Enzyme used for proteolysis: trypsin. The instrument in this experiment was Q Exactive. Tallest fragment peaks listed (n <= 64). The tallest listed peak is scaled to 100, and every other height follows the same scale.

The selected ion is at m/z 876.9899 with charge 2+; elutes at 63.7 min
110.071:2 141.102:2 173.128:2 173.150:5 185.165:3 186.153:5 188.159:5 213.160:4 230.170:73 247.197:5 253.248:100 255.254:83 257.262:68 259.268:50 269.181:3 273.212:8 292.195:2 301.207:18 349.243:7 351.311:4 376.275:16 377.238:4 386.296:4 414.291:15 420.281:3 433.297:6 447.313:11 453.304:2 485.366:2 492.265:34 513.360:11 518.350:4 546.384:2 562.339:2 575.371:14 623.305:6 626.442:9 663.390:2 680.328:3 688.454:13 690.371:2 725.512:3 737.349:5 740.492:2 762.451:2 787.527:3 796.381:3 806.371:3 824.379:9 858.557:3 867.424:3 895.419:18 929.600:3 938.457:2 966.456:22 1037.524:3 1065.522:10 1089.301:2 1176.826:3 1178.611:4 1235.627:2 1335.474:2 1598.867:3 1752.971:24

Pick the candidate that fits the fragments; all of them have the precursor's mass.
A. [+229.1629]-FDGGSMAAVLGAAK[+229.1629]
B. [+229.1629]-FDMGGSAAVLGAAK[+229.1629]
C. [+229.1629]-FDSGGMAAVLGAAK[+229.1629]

B

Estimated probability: 99%
Matched peaks:
y1: 376.275
y2: 447.313
y3: 518.350
y4: 575.371
y5: 688.454
y6: 787.527
y7: 858.557
y8: 929.600
b1: 377.238
b2: 492.265
b3: 623.305
b4: 680.328
b5: 737.349
b6: 824.379
b7: 895.419
b8: 966.456
b9: 1065.522
b10: 1178.611
b11: 1235.627
b6-H2O: 806.371
a1: 349.243
a6: 796.381
a7: 867.424
a8: 938.457
a9: 1037.524
p: 1752.971
tag ion: 230.170